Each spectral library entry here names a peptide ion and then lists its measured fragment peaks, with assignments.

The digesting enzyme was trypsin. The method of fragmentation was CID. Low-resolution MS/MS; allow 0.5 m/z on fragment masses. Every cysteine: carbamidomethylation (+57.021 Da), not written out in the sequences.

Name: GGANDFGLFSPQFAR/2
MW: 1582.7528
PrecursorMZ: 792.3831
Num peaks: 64
562.1 17 b6
582.9 11
618.3 86 y5
619.4 29 y5 M+1
627.1 11
633.4 16
640.2 11
643.4 12
661.3 34
685.4 27
692.9 16
694.2 11
696.4 12
705.4 93 y6
706.3 33 y6 M+1
707.5 15
710.1 14
715.4 33
716.4 22
721.2 21
729.9 20
732.4 22
733.5 19
735.9 18
737.0 20
742.1 14
743.6 25
751.0 24
754.9 11
756.2 24
757.1 35
761.1 19
763.6 14
765.4 18
768.5 21
769.6 17
771.9 17
773.1 20
774.2 69
775.1 85
776.1 27
778.8 20
780.2 12
781.2 20
781.8 26
783.6 100 prec-H2O^2+
852.4 83 y7
853.5 24 y7 M+1
861.4 12
862.4 25
879.1 22
911.2 12
921.2 12
932.5 12
942.8 13
948.5 21 y8-NH3 or b10-H2O
965.8 14
966.4 40 b10
976.2 12
1022.4 53 y9
1034.4 12
1066.3 12
1081.6 12
1169.5 24 y10
Confidence in the match: 99%

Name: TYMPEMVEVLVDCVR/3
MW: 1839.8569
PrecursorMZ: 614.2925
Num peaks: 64
209.9 9
237.2 5 a2
265.0 7 b2
274.1 6 y2
422.8 7
428.0 10
434.1 15 y3
444.0 5
446.1 8
491.2 7 b8^2+
495.6 7
508.7 11
511.7 5
516.0 10
517.1 5
522.0 6
532.0 14
533.1 9
537.0 7
540.7 38 b9^2+
541.6 6
549.2 64 y4
550.1 13 y4 M+1
560.4 13
563.1 14
567.2 5
573.4 8
574.1 7
576.3 7
578.2 22
579.1 11
580.0 16
580.9 7
586.1 6
587.4 10
593.4 10
594.1 92
595.1 24
596.1 88
597.1 100 b10^2+
597.8 48
598.6 5
599.6 10
602.5 9
604.3 6
605.5 30
646.9 73 b11^2+
648.2 62 y5
649.3 17 y5 M+1
723.5 7 y12^2+
753.3 8 b6
761.3 21 y6
779.9 5 y13-H2O^2+
784.5 9 b13^2+
788.6 56 y13^2+
789.6 19
834.0 24 b14^2+
852.3 11 b7
853.8 6
981.4 17 b8
982.4 7 b8 M+1
1080.5 22 b9
1081.4 13 b9 M+1
1194.5 9
Confidence in the match: 99%

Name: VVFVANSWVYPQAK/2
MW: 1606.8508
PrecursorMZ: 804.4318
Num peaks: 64
443.2 58 y4
502.2 9
534.2 18
606.3 36 y5
607.2 9 y5 M+1
619.3 14
633.4 10
655.6 9
672.8 14
691.2 14
696.9 15
705.3 39 y6
706.4 16 y6 M+1
712.0 18
713.0 9
718.3 11
719.8 16
722.1 20
727.7 11
729.4 23
736.4 11
738.4 9
739.6 10
747.2 11
754.0 9
755.2 18
760.0 10
763.6 18
765.4 17
768.3 15
769.4 19
770.3 14
772.6 11
776.9 29
777.9 13
782.0 19
783.9 15
785.0 19
786.1 36
787.0 61
788.0 24
791.8 13
792.8 11
795.1 31 prec-H2O^2+
796.1 26
874.2 9
886.4 13 b8-NH3
891.4 41 y7
912.9 18
985.5 13 b9-NH3
990.5 53
991.5 16
1002.6 23 b9
1036.6 100
1037.5 10
1063.6 9
1075.4 16 y9-NH3
1083.2 10
1092.5 16 y9
1148.6 13 b10-NH3
1163.5 13 y10
1165.6 48 b10
1166.6 17 b10 M+1
1204.6 14
Confidence in the match: 99%